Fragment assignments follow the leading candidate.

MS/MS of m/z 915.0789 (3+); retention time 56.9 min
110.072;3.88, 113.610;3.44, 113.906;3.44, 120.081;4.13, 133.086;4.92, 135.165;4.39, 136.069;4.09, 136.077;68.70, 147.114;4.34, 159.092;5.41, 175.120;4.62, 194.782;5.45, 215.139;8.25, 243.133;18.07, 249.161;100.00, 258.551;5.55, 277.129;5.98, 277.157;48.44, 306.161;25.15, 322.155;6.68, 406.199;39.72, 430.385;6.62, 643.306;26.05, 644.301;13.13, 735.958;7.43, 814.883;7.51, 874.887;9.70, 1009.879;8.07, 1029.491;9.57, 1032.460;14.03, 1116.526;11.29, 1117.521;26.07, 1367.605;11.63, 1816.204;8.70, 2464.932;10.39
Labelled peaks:
* 175.120 = y1
* 306.161 = y2
* 643.306 = y5
* 322.155 = y5 2+
* 1029.491 = y9
* 1116.526 = y10
* 1367.605 = y12
* 277.157 = b2
* 406.199 = b3
* 249.161 = a2
* 215.139 = int TI
* 243.133 = int LE
* 110.072 = imm(H)
* 136.077 = imm(Y)
* 159.092 = imm(W)
Best match: YLEIYWETDYNHSGTIDAHEMR (prob. 0.90)
Mods: none
Theoretical neutral mass: 2742.2020 Da
Error: +4.7 ppm
Bond coverage: 8 of 21
Source protein: Calpain-8 (CAPN8, A6NHC0)
Protein's organism: Homo sapiens
Precursor neutral mass: 2742.215 Da
Order not shown by the fragments: Y1-L2, I4-Y10, N11-H12, G14-D17, A18-E20

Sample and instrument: The sample under study is from Homo sapiens. Protein digestion was performed with trypsin. Tandem mass spectra were obtained by HCD.